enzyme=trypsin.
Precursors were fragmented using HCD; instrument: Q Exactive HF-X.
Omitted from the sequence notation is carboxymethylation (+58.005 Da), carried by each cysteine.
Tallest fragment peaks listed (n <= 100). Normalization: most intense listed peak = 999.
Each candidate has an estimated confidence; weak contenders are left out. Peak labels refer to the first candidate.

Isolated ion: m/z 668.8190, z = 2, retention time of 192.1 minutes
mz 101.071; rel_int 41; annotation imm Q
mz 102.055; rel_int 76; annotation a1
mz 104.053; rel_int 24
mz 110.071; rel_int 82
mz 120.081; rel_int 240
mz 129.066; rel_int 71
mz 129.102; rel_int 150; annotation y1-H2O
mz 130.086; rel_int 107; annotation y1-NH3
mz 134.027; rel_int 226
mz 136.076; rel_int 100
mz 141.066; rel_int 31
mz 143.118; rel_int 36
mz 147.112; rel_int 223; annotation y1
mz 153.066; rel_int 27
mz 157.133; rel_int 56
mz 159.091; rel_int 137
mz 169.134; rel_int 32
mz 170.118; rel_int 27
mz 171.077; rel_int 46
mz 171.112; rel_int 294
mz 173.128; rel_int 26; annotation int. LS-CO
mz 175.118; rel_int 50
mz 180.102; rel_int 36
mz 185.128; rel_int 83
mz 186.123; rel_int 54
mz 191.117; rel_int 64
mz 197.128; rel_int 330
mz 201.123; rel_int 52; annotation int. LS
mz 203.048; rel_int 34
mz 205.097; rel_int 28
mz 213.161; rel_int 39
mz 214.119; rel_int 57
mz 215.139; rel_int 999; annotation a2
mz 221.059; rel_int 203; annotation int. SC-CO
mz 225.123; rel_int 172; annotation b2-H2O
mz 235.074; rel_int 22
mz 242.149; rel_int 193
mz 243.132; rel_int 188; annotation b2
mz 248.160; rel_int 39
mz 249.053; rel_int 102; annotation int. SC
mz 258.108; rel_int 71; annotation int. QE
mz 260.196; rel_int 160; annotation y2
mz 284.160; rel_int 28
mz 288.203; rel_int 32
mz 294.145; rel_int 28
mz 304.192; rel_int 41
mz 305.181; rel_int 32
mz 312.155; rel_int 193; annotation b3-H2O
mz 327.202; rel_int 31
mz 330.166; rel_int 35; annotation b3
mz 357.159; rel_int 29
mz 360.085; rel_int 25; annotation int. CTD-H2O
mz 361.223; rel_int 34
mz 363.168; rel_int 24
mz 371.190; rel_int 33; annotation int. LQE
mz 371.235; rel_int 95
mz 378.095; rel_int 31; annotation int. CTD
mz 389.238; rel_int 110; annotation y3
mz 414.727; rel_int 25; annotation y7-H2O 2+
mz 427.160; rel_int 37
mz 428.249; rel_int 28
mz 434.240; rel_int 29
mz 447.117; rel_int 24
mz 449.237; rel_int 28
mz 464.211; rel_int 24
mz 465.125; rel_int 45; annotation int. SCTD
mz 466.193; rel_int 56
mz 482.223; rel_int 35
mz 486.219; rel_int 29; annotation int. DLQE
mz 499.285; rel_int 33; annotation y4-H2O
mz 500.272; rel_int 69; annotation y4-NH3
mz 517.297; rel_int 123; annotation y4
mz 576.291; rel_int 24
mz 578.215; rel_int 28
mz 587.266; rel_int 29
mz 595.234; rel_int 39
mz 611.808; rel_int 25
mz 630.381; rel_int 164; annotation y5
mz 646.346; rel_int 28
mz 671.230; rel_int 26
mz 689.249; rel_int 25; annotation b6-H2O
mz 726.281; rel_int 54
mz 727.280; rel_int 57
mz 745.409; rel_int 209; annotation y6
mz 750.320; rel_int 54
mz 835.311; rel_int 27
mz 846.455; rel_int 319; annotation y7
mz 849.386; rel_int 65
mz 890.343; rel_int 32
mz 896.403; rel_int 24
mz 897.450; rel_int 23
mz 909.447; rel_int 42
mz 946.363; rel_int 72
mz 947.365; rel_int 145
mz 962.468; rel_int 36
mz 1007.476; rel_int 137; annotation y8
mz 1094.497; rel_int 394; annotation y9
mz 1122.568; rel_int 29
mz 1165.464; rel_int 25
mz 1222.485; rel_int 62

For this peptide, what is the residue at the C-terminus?
Lysine (K).

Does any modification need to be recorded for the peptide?
No modification to report.

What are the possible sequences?
ELSCTDLQELK (confidence 0.99)
Probable second peptide in the scan: IGAFGYMECSAK/2 at m/z 667.79, with b2 171.112, b3 242.149, y3 305.181, y4 466.193, y5 595.234, y6 726.281, y8 946.363